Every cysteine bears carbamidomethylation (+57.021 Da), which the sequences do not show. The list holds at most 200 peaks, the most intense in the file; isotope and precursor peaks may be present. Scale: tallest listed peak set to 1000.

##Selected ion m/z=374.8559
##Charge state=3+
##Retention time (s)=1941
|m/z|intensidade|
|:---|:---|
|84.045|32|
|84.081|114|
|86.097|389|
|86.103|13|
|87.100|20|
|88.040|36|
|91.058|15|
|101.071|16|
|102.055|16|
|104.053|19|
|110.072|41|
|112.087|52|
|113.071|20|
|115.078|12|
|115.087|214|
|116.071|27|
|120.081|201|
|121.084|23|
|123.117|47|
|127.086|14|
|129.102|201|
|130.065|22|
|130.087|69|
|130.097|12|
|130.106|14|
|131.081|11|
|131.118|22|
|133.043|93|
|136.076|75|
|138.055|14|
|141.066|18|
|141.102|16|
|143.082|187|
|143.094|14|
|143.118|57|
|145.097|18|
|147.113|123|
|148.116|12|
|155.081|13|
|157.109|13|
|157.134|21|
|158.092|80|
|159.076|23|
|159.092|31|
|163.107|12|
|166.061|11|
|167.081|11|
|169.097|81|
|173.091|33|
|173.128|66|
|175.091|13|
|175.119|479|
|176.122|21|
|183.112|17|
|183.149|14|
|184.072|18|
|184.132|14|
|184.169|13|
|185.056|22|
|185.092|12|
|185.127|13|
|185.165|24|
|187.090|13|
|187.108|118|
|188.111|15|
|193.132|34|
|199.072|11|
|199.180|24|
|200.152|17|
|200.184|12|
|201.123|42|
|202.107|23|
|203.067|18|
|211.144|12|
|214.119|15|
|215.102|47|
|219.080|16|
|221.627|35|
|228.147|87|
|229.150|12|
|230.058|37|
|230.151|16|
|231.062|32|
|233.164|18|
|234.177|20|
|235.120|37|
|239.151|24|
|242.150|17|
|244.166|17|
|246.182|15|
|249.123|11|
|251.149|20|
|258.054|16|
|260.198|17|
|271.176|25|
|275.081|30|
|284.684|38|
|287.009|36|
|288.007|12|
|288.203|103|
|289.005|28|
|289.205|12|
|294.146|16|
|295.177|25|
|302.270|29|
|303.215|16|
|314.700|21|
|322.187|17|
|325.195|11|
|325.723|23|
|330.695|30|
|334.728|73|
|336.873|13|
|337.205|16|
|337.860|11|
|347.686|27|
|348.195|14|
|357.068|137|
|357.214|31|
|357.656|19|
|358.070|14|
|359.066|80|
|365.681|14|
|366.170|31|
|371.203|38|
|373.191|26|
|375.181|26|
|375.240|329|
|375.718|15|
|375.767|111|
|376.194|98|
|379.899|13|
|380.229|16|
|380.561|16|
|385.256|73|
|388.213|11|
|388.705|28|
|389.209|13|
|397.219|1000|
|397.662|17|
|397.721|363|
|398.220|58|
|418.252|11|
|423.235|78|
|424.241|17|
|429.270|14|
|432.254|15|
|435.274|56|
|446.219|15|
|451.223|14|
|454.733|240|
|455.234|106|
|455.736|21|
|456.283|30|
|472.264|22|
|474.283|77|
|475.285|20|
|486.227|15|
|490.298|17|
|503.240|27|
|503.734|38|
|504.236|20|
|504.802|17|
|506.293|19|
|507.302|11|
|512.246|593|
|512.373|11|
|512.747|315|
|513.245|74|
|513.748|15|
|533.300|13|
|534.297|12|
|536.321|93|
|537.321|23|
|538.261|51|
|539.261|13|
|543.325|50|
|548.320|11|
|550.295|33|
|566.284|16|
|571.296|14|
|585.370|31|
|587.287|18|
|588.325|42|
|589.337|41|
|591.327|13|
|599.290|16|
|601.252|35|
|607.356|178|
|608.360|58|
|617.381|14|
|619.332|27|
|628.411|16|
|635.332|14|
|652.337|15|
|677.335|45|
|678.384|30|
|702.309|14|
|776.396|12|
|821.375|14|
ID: VDDVRDTFR, probability 0.99
Modified residues: none; Elemental formula: C47H75N15O17; Theoretical neutral mass: 1121.5465 Da; Bond coverage: 8 of 8; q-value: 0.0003; Source protein: Phospho-2-dehydro-3-deoxyheptonate aldolase (Esi_0145_0051, D8LFA5); Position in protein: 144-152; Observed mass: 1121.546 Da; Order not shown by the fragments: none
Annotated peaks: 88.040 immonium D, 112.087 immonium R-17, 120.081 immonium F, 121.084 immonium F isotope, 157.109 y1-18, 158.092 y1-17, 175.119 y1, 176.122 y1 isotope, 187.108 a2, 188.111 a2 isotope, 203.067 internal DD-28, 215.102 b2, 231.062 internal DD, 249.123 internal TF, 322.187 y2, 347.686 y5^2+, 371.203 internal DVR, 388.213 y6-18^2+, 388.705 y6-17^2+, 389.209 y6-17^2+ isotope, 397.219 y6^2+, 397.721 y6^2+ isotope, 398.220 y6^2+ 2nd isotope, 423.235 y3, 424.241 y3 isotope, 446.219 y7-17^2+, 454.733 y7^2+, 455.234 y7^2+ isotope, 455.736 y7^2+ 2nd isotope, 486.227 internal DDVR, 503.240 y8-18^2+, 503.734 y8-17^2+, 504.236 y8-17^2+ isotope, 512.246 y8^2+, 512.747 y8^2+ isotope, 513.245 y8^2+ 2nd isotope, 513.748 y8^2+ 3rd isotope, 538.261 y4, 539.261 y4 isotope, 677.335 y5-17

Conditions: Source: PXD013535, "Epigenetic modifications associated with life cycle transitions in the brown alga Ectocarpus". The sample under study is from Ectocarpus siliculosus. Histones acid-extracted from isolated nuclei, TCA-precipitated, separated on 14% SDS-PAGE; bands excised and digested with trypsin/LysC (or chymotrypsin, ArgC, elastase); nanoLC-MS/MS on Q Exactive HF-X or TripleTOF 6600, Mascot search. Conditions of this sample: strain: Ec32; material: histones from isolated nuclei; extract: acid-extracted histones, SDS-PAGE gel band, protease digest. Proteolytic enzyme: trypsin. How were the spectra acquired? On Q Exactive HF-X, using HCD.